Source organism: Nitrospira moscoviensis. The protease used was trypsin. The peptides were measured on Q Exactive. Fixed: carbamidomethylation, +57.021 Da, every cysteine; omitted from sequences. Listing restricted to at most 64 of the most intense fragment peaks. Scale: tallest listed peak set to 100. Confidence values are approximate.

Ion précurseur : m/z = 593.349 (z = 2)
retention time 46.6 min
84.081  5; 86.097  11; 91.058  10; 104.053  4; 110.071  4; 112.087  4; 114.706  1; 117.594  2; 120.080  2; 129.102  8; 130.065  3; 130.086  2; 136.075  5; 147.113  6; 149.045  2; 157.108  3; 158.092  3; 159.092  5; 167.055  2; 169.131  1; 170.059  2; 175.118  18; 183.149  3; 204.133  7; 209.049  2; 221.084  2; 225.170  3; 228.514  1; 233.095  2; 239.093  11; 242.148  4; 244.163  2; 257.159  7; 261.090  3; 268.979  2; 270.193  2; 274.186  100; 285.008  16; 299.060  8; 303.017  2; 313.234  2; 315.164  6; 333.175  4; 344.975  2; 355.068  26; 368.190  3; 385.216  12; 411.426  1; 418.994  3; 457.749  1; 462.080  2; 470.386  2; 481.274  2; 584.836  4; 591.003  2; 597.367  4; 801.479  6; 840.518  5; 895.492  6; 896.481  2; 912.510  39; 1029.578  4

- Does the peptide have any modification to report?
  No.

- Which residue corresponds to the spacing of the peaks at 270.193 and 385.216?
  The two peaks differ by 115.023; this matches aspartate (D), residue mass 115.027.

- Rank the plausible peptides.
    RIDLVISDVR | 0.99

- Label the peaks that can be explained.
  86.097 [immonium L/I] | 112.087 [immonium R-NH3] | 157.108 [y1-H2O+] | 158.092 [y1-NH3+] | 175.118 [y1+] | 257.159 [y2-NH3+] | 270.193 [b2+] | 274.186 [y2+] | 368.190 [b3-NH3+] | 385.216 [b3+] | 481.274 [b4-NH3+] | 584.836 [precursor-NH3++] | 597.367 [b5+] | 801.479 [y7+] | 895.492 [b8-NH3+] | 912.510 [b8+]

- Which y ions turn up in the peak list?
  y1, y2 and y7.

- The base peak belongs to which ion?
  mz=274.186; ion=y2+; description=the last 2 residues (VR), charge 1+

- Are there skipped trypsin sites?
  Missed sites: 1, after R1.